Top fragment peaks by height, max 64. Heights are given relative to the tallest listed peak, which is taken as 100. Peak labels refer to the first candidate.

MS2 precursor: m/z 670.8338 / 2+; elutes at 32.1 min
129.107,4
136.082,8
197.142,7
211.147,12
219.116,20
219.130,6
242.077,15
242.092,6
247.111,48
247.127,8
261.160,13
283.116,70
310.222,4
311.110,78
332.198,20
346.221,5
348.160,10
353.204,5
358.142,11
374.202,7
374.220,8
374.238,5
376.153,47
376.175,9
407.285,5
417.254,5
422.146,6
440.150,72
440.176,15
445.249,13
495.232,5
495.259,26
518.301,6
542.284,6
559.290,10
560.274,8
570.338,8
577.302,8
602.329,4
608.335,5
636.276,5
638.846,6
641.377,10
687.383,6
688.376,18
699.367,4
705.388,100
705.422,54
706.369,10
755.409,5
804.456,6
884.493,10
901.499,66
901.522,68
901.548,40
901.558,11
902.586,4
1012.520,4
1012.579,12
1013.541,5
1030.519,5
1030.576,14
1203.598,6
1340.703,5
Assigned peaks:
- y2, 261.160
- y3, 332.198
- y4, 495.259
- y5, 608.335
- y6, 705.388
- y6++, 353.204
- y7, 804.456
- y8, 901.522
- y9, 1030.576
- b2, 311.110
- b3, 440.150
- b5, 636.276
- y6-NH3, 688.376
- y8-NH3, 884.493
- y9-H2O, 1012.579
- y9-NH3, 1013.541
- b2-CH4SO, 247.111
- b3-CH4SO, 376.153
- b3-H2O, 422.146
- a2, 283.116
- precursor-CH4SO++, 638.846
- int(PL), 211.147
- int(PLYA), 445.249
- int(PLYAN), 559.290
- int(PVPLY), 570.338
- int(PVPLYA), 641.377
Likeliest peptide: M[+15.9949]YEPVPLYANK (confidence 0.99)
Calculated monoisotopic mass: 1339.6482 Da
Explained intensity: 62%
Cleavages seen: 8 of 10
Order not fixed by the main ion series: M1-Y2, N10-K11

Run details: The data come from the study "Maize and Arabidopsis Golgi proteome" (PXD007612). The study covers Arabidopsis thaliana and Zea mays. The digest was prepared with trypsin. Spectra from TripleTOF 5600.